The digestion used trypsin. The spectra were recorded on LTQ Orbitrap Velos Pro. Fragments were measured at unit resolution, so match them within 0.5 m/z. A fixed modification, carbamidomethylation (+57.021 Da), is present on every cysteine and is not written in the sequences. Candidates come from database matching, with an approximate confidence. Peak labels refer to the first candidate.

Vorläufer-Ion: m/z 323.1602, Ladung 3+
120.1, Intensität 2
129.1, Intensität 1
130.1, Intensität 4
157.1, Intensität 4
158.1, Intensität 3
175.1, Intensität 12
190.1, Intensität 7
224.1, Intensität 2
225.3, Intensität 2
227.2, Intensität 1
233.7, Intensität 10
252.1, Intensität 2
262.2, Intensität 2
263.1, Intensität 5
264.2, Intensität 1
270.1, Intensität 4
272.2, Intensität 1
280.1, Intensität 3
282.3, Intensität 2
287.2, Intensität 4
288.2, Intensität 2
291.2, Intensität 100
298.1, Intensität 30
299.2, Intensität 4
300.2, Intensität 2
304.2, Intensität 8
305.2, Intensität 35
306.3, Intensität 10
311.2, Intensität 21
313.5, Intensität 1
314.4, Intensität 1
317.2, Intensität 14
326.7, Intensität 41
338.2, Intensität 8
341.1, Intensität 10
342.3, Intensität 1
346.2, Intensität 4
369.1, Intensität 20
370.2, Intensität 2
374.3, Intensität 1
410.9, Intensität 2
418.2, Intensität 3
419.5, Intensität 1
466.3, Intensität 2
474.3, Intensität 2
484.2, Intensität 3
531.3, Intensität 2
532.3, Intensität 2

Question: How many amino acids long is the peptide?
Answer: 7 amino acid residues.

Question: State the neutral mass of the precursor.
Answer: Neutral mass: 966.459 Da; formula: (m/z − 1.00728) × 3.

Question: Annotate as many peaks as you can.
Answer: 291.2 [y4++]; 326.7 [y5++]; 298.1 [b2-H2O]; 369.1 [b3-H2O]; 317.2 [precursor-H2O+++]; 175.1 [y1]; 233.7 [y3++]; 338.2 [y2]; 157.1 [y1-H2O]; 370.2 [b3-H2O isotope]

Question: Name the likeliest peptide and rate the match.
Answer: EWADKYR
Confidence in the match: 99%

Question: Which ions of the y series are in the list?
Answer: y1, y2, y3, y4 and y5.

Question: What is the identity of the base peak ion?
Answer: The peak at m/z 291.2 is the ion y4++, which here means the last 4 residues (DKYR), charge 2+.

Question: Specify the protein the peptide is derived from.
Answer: Arylsulfatase (atsB, A0AB73YJS6), residues 422 to 428 (other genes whose proteins hold it: 4).

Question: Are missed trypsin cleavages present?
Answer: 1, located after K5.